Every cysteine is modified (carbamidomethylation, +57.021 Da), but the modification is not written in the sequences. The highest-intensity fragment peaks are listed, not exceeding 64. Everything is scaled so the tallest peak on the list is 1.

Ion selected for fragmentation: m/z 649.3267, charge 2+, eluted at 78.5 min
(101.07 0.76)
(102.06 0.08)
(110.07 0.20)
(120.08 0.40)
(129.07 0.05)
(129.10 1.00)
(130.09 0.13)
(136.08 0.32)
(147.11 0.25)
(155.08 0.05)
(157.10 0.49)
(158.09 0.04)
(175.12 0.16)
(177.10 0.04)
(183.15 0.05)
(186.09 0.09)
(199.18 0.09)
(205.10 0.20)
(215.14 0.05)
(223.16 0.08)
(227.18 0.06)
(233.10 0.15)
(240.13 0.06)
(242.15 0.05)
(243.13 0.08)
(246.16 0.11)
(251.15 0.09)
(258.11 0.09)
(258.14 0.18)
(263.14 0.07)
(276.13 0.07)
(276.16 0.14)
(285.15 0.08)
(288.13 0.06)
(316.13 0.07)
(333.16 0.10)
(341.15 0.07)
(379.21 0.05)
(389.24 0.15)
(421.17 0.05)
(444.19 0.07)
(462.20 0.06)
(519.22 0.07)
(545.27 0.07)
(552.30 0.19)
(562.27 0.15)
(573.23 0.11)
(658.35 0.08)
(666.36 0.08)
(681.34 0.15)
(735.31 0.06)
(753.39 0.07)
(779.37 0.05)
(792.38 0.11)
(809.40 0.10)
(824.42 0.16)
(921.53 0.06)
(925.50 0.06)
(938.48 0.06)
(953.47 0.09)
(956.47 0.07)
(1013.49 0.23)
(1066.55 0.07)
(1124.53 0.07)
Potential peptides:
  GVQGFQEYLEK (80%)
  GVQGFQEYIEK (20%)
Fragment matches for the leading candidate:
* 101.07 = imm. Q
* 102.06 = imm. E
* 120.08 = imm. F
* 129.10 = a2
* 130.09 = y1-17
* 136.08 = imm. Y
* 147.11 = y1
* 157.10 = b2
* 158.09 = QG-28 internal
* 186.09 = QG internal
* 215.14 = LE-28 internal
* 243.13 = LE internal
* 258.11 = QE internal
* 258.14 = y2-18
* 276.13 = FQ internal
* 276.16 = y2
* 285.15 = b3
* 333.16 = QGF internal
* 389.24 = y3
* 421.17 = QEY internal
* 462.20 = GFQE internal
* 552.30 = y4
* 562.27 = y9-18^2+
* 681.34 = y5
* 792.38 = y6-17
* 809.40 = y6
* 956.47 = y7
* 1013.49 = y8
* 1124.53 = y9-17

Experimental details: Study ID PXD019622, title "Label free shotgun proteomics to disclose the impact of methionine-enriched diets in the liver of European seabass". In terms of species, the sample is from Dicentrarchus labrax. Sample details: material: liver; time: 85 days of feeding. Proteins were digested with trypsin. Measured on Q Exactive.